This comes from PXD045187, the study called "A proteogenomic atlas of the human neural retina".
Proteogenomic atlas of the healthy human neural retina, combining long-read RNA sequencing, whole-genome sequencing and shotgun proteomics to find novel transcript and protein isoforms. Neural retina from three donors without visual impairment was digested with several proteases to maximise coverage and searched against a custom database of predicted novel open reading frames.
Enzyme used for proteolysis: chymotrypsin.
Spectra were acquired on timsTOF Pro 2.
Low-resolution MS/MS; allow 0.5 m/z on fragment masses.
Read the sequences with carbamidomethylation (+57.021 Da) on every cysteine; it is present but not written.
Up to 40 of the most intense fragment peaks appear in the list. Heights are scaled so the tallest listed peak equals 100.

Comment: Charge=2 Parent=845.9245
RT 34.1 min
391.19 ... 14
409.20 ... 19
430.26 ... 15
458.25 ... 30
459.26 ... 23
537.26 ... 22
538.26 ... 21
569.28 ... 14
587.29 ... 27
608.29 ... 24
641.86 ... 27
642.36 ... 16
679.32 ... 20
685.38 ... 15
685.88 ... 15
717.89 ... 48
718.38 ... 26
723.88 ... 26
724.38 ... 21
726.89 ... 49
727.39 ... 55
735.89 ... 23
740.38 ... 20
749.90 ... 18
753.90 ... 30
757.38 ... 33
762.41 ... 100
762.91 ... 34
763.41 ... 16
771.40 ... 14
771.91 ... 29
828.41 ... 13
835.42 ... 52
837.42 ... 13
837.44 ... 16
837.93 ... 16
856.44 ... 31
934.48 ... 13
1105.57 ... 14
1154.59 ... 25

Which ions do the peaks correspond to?
y4-18 391.19, y4 409.20, a5 430.26, b5 458.25, y5 537.26, b6-18 569.28, b6 587.29, y6 608.29, b13^2 641.86, y7 679.32, b14^2 685.38, b15^2 735.89, b8 757.38, b16^2 771.40, a9 828.41, y8 835.42, b9 856.44, y9 934.48, b12 1154.59

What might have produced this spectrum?
SGAELEGLVRAAQSTAM (0.99)

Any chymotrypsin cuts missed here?
Missed cleavages: 2; C-terminal to L5 and L8.

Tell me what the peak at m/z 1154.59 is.
m/z 1154.59 is due to b12, that is, the first 12 residues (SGAELEGLVRAA), charge 1+.

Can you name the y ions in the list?
y4, y5, y6, y7, y8 and y9.

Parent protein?
Vesicle-fusing ATPase (NSF, P46459), residues 437 to 453.